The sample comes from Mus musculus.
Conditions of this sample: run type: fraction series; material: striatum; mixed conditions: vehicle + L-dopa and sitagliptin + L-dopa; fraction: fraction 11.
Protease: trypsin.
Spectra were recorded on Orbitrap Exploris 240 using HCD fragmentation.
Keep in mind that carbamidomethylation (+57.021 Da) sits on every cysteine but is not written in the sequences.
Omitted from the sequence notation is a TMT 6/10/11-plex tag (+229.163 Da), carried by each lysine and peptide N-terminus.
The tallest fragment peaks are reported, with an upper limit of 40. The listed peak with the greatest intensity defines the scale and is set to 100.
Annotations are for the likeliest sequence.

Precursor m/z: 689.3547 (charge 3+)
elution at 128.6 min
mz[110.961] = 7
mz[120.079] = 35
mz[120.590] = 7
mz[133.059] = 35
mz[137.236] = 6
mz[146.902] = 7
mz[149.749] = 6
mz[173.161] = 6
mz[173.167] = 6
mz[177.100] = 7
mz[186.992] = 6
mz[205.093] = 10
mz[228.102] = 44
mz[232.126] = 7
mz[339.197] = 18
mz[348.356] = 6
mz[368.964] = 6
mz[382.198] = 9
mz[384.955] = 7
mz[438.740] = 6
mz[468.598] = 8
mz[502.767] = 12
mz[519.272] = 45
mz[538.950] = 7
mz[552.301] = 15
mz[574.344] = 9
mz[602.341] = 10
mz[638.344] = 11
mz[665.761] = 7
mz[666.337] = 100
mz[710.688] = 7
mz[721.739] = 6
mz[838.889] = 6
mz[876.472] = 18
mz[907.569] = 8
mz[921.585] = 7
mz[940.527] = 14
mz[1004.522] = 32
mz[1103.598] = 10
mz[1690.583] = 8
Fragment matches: 133.059: y1 +N, 232.126: y2 +V, 519.272: b3 +AAM(ox), 666.337: b4 +F, 876.472: b6 +PL, 1004.522: b7 +Q, 1103.598: b8 +V, 602.341: b4-CH4SO, 940.527: b7-CH4SO, 638.344: a4, 177.100: int GF-CO, 205.093: int GF, 339.197: int PLQ, 120.079: F immonium
Sequence: AAM(ox)FPLQVLGFEVDAVN, strong, 90%
Chemical formula: C92[13C]4H149N20[15N]O27S | Theoretical neutral mass: 2065.0757 Da | Precursor error: -16.2 ppm | Explained intensity: 61% | Bond coverage: 7 of 16 | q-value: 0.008 | Precursor neutral mass: 2065.042 Da